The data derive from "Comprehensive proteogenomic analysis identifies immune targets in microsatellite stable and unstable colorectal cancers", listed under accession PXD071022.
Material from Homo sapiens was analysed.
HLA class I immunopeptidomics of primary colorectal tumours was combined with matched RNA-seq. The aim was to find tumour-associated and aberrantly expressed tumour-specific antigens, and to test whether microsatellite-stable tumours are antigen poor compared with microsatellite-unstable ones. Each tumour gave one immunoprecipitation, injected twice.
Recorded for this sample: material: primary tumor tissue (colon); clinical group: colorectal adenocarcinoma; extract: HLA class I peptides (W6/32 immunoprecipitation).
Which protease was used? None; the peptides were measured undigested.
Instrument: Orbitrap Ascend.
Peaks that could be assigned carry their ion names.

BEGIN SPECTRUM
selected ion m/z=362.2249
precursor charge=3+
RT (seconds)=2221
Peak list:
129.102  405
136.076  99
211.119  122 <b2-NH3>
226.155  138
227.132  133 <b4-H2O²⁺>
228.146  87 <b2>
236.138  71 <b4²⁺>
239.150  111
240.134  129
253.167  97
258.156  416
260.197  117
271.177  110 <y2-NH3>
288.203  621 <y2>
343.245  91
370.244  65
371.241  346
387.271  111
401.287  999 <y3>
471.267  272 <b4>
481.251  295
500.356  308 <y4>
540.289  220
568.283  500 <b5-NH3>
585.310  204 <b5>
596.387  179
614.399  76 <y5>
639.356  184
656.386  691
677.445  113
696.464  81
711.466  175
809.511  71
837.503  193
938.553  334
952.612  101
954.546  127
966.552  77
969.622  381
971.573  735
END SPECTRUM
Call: ARKDNVIRL, probability 0.99
Modifications: none | Molecular formula: C46H85N17O13 | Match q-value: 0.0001 | Protein match: Spectrin beta chain, non-erythrocytic 1 (SPTBN1, Q01082) | Residues whose order the peaks leave open: A1-R2, K3-D4, R8-L9